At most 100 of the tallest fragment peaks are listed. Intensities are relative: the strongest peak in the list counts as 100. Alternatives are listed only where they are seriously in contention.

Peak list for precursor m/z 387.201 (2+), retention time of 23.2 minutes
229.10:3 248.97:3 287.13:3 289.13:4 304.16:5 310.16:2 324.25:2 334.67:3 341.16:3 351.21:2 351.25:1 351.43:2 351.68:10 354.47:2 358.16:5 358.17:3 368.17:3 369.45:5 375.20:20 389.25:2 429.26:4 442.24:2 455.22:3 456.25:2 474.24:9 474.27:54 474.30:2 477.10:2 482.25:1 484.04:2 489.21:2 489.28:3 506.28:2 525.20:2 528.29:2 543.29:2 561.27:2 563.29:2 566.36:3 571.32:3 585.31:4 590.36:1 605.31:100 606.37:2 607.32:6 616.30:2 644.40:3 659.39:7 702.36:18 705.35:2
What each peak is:
y2-NH3: 287.13
y2: 304.16
y6++: 351.68
y3-NH3: 358.17
y3: 375.20
y4-H2O: 456.25
y4: 474.27
y5: 605.31
y6: 702.36
ID: APMVAER 0.99
Theoretical neutral mass: 772.3902 Da; Intensity explained: 65%; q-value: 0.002; Measured neutral mass: 772.387 Da; Peptide ends: one end was not made by the enzyme

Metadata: Material from Caulobacter vibrioides NA1000 was analysed. Peptides were generated by digestion with trypsin. Analysis was carried out on timsTOF Pro.